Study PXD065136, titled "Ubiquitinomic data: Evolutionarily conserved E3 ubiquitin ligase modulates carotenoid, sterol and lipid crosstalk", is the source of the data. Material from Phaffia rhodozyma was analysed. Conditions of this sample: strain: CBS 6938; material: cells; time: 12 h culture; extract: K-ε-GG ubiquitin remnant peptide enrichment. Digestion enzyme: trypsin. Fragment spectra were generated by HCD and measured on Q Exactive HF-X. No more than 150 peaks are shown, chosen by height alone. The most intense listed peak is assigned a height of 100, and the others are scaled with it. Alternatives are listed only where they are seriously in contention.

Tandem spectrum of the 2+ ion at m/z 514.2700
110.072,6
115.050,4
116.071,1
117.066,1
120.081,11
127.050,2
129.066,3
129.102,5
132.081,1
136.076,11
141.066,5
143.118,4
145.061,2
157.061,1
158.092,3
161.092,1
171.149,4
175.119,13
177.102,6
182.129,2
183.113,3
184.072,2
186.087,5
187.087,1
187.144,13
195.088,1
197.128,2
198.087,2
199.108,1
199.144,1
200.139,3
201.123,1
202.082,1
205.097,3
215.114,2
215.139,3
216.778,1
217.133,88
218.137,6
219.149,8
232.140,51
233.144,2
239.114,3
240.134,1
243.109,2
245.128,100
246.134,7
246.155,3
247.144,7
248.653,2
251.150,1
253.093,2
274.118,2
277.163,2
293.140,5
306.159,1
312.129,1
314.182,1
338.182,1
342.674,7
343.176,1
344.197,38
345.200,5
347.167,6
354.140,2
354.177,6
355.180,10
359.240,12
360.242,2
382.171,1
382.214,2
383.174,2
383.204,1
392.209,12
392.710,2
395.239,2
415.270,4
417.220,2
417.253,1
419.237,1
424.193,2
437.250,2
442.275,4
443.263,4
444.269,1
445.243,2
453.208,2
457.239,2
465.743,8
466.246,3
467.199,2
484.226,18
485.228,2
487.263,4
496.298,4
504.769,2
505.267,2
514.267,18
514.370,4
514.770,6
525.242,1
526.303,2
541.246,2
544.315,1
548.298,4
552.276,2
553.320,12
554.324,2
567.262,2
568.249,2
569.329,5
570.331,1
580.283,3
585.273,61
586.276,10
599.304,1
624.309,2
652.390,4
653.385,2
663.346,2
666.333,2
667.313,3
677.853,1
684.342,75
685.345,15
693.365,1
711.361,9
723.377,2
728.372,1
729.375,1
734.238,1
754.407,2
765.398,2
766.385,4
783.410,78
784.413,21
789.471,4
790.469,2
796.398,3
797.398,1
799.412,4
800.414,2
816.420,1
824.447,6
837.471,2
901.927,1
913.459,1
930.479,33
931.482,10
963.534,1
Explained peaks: 175.119 (y1) | 232.140 (y2) | 347.167 (y3) | 484.226 (y4) | 585.273 (y5) | 293.140 (y5^2+) | 684.342 (y6) | 342.674 (y6^2+) | 783.410 (y7) | 392.209 (y7^2+) | 930.479 (y8) | 465.743 (y8^2+) | 245.128 (b2) | 344.197 (b3) | 443.263 (b4) | 544.315 (b5) | 796.398 (b7) | 158.092 (y1-17) | 215.114 (y2-17) | 467.199 (y4-17) | 567.262 (y5-18) | 568.249 (y5-17) | 666.333 (y6-18) | 667.313 (y6-17) | 765.398 (y7-18) | 766.385 (y7-17) | 383.204 (y7-18^2+) | 913.459 (y8-17) | 526.303 (b5-18) | 217.133 (a2) | 415.270 (a4) | 514.267 (precursor^2+) | 171.149 (int VV-28) | 183.113 (int VT-18) | 199.144 (int VV) | 201.123 (int VT) | 219.149 (int FV-28) | 239.114 (int TH) | 247.144 (int FV) | 253.093 (int HD) | 338.182 (int VTH) | 354.140 (int THD) | 437.250 (int VVTH) | 453.208 (int VTHD) | 110.072 (H immonium) | 120.081 (F immonium) | 218.137 (a2 iso1) | 233.144 (y2 iso1) | 246.134 (b2 iso1) | 343.176 (y6^2+ iso1) | 345.200 (b3 iso1) | 392.710 (y7^2+ iso1) | 444.269 (b4 iso1) | 466.246 (y8^2+ iso1) | 485.228 (y4 iso1) | 514.770 (precursor^2+ iso1) | 586.276 (y5 iso1) | 685.345 (y6 iso1) | 784.413 (y7 iso1) | 797.398 (b7 iso1) | 931.482 (y8 iso1)
Shortlist: {"PFVVTHDGR": "99%"}
PTMs: none; Molecular formula: C46H70N14O13; Monoisotopic mass: 1026.5247 Da; Explained intensity: 76%; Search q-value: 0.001; From protein: 40S ribosomal protein S4 (A0A0F7SUM4); Precursor neutral mass: 1026.525 Da; Peptide ends: one end was not made by the enzyme; Residues the ladder does not order: none